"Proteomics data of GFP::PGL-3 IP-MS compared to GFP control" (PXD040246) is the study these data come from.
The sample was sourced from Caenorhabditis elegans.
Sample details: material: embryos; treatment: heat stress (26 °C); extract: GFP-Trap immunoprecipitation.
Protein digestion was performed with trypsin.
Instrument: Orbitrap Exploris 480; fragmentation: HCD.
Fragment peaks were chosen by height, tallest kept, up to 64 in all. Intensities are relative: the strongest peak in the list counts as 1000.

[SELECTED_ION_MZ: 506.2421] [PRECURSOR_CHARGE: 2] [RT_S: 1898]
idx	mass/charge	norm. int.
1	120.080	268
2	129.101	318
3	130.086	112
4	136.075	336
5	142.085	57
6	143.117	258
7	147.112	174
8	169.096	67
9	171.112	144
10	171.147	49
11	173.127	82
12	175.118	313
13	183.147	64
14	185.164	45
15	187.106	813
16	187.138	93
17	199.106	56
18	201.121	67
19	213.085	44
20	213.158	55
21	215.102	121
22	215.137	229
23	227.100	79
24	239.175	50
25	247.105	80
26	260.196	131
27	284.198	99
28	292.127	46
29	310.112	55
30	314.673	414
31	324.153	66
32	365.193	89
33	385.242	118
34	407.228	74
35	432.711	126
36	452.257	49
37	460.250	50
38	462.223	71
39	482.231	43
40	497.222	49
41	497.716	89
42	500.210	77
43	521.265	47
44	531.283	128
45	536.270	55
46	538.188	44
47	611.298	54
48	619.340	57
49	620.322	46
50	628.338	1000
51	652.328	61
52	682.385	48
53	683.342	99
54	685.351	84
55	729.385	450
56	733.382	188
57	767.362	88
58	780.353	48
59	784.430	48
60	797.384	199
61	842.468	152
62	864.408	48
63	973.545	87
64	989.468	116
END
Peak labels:
120.08  immonium F
129.10  y1-H2O
130.09  y1-NH3
147.11  y1
187.11  a2
215.10  b2
260.20  y2
407.23  y3
536.27  y4
619.34  y5-CH4SO
683.34  y5
733.38  y6-CH4SO
780.35  y6-NH3
797.38  y6
Assignment: DVNFEM(+15.99)IK
Confidence: 99%
Not ruled out: -
Calculated monoisotopic mass: 1010.4743 Da; Intensity explained: 30%; Cleavages seen: 6 of 7; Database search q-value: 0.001